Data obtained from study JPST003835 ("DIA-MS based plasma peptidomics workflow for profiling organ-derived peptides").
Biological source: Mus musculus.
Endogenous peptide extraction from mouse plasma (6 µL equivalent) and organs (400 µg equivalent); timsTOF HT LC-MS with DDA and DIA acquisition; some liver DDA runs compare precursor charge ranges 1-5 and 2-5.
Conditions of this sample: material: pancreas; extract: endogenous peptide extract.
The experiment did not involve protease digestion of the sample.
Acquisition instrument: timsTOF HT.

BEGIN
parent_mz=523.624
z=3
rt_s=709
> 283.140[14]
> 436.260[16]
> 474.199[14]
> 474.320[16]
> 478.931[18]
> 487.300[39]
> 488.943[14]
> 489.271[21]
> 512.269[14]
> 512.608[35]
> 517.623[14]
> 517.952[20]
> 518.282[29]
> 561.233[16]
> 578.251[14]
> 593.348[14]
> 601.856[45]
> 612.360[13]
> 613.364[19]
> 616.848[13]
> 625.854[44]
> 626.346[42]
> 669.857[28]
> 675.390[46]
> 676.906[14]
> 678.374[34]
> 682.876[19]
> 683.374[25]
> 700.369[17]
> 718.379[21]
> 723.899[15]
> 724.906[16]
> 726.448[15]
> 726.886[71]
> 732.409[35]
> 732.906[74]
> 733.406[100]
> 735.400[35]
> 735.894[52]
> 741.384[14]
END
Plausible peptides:
1. VNSAKIIKHPNFNS - secure
PTMs: none
Calculated mass: 1567.8471 Da
Share of listed intensity explained: 53%
Backbone bonds with an ion: 8 of 13
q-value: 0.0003
Precursor neutral mass: 1567.850 Da
Residues whose order the peaks leave open: S3-I6, K8-H9, P10-N11
Peak identities: 283.14 b3-H2O; 487.30 b9-H2O^2+; 517.62 parent-H2O^3+; 517.95 parent-NH3^3+; 518.28 parent-NH3^3+ isotope; 561.23 y5-NH3; 578.25 y5; 593.35 b11-NH3^2+; 601.86 b11^2+; 613.36 b6; 625.85 y11-H2O^2+; 626.35 y11-NH3^2+; 669.86 y12-NH3^2+; 675.39 b12^2+; 678.37 y12^2+; 723.90 b13-NH3^2+; 726.45 b7; 726.89 y13-NH3^2+; 732.41 b13^2+; 735.40 y13^2+